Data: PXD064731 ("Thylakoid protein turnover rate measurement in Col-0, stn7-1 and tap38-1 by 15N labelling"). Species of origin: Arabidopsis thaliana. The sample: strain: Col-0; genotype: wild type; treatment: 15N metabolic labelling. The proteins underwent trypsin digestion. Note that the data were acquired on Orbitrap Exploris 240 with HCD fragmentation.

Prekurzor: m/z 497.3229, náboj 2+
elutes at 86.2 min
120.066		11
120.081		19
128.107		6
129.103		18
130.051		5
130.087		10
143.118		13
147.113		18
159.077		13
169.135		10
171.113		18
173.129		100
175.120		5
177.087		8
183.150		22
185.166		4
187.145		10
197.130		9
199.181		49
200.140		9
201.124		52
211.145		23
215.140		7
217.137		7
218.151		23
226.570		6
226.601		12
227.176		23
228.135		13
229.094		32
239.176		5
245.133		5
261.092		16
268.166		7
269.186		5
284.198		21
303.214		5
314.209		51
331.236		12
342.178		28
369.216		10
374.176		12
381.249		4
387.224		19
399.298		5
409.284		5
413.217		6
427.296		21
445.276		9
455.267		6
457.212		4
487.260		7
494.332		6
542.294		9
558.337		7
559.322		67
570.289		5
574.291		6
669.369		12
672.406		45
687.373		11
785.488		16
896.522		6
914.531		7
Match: VALLPIPLGT
Posterior probability: 0.85
Not ruled out: none
Error: +4.3 ppm
Intensity explained: 12%
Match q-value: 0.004
Measured neutral mass: 992.631 Da
Order not fixed by the main ion series: V1-A2, L4-P5, P7-L8
Ions assigned: b(3) = 284.198 | y(4) = 387.224 | b(2) = 171.113 | y(2)-H2O = 159.077 | a(2) = 143.118 | y(1) = 120.066 | y(4)-H2O = 369.216 | y(2) = 177.087 | b(5) = 494.332